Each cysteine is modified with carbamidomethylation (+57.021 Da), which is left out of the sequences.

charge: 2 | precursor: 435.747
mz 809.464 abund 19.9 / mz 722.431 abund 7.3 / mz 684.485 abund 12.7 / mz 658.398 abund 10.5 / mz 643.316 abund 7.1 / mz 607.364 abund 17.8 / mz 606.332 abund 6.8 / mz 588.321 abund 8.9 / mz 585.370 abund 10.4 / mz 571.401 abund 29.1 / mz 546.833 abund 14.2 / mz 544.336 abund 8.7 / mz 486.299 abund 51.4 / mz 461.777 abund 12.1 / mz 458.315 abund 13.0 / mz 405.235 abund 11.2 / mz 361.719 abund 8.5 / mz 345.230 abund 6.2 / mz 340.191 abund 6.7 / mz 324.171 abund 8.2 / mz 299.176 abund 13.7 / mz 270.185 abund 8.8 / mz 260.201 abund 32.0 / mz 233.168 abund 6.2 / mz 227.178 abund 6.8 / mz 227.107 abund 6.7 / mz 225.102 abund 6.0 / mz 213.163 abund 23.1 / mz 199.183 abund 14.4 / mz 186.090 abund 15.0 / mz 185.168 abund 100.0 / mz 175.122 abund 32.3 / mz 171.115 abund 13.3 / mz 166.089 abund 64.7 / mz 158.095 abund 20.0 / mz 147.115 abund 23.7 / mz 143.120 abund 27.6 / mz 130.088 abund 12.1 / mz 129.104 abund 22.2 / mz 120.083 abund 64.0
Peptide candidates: {"KYNLSVF": 0.90}
Modified residues: none
Molecular formula: C42H63N9O11
Monoisotopic mass: 869.4647 Da
Explained intensity: 18%
Backbone bonds with an ion: 2 of 6
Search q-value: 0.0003
Taxon: Brochothrix thermosphacta
Stretches of unproven order: K1-S5
Fragment ions: 120.083 is imm. F, 166.089 is y1, 588.321 is b5-H2O, 606.332 is b5

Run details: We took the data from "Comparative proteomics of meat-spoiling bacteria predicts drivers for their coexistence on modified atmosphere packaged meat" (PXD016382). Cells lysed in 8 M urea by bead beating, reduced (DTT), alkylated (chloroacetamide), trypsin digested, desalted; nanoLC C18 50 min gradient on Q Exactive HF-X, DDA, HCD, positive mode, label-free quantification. Experimental condition: material: bacterial cells; medium: meat simulation medium; time: exponential growth phase. The protease used was trypsin. The fragmentation method was HCD, and the measurements were made on Q Exactive HF-X.